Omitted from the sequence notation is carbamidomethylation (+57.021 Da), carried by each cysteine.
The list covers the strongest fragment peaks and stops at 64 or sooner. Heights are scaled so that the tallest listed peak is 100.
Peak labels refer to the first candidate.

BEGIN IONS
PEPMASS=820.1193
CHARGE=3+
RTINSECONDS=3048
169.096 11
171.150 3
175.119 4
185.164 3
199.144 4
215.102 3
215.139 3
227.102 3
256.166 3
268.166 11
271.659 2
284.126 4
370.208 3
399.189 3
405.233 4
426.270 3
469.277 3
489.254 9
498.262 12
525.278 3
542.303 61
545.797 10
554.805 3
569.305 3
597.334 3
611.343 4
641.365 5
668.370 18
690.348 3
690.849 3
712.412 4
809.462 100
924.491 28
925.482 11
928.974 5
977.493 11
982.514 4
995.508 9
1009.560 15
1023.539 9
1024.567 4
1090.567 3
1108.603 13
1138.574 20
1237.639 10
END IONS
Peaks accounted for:
175.119	y_1
542.303	y_5
271.659	y_5(2+)
641.365	y_6
712.412	y_7
809.462	y_8
405.233	y_8(2+)
924.491	y_9
1023.539	y_10
1138.574	y_11
1237.639	y_12
199.144	b_2
469.277	b_5
597.334	b_7
668.370	b_8
995.508	b_11
1108.603	b_12
525.278	y_5-17
977.493	b_11-18
171.150	a_2
169.096	AP internal
215.102	VD internal
215.139	TL internal
227.102	PE internal
268.166	PAV internal
284.126	DPA internal
370.208	VAQA internal
399.189	APET internal
Candidate: VVAQAGAAPETLLVDVDPAVPAQAR
Est. probability: 99%
Could also be: none close
Modified residues: none | Molecular formula: C108H180N30O35 | Calculated monoisotopic mass: 2457.3227 Da | Mass error: +5.4 ppm | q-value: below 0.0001 | Taxon: Amycolatopsis mediterranei | Stretches of unproven order: A3-A5, G6-A7, P9-T11, P21-A24

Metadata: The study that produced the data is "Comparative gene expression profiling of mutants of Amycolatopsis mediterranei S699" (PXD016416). Sampled organism(s): Amycolatopsis mediterranei S699. Conditions of this sample: material: cells. The proteins had been digested by trypsin. The spectra were recorded on Q Exactive.